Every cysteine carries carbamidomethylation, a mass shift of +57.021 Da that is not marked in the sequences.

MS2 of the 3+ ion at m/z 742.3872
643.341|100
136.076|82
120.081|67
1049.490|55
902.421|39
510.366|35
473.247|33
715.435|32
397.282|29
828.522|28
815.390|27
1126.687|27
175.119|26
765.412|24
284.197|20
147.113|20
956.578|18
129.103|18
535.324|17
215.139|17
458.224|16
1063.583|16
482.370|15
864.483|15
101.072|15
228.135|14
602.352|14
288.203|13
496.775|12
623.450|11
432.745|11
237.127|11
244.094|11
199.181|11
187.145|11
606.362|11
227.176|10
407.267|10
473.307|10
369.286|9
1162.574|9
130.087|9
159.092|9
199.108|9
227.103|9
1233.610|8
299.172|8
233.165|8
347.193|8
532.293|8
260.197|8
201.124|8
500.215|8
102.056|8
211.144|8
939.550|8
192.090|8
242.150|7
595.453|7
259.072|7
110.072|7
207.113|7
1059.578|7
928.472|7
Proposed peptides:
1. LTDQPPLVQAIFSGDPEEIR (confident)
Modifications: none; Molecular formula: C99H157N25O33; Calculated mass: 2224.1376 Da; Mass error: +1.0 ppm; Share of listed intensity explained: 45%; Bond coverage: 12 of 19; Protein: Serine/threonine-protein phosphatase 6 regulatory ankyrin repeat subunit B (ANKRD44, Q8N8A2); Residues: 6-25; Species: Homo sapiens; Observed mass: 2224.140 Da
Peak labels:
101.072	immonium Q
102.056	immonium E
120.081	immonium F
175.119	y1
187.145	a2
215.139	b2
288.203	y2
299.172	internal VQA
407.267	internal PPLV
458.224	b4
535.324	internal PPLVQ
606.362	internal PPLVQA
643.341	y5
765.412	b7
815.390	y7
864.483	b8
902.421	y8
1049.490	y9
1063.583	b10
1162.574	y10
1233.610	y11

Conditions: The sample is from Homo sapiens. The sample: material: bladder tissue; method: LC-MS/MS, Q Exactive HF. The protein sample was treated with trypsin for digestion. Fragmentation mode: HCD.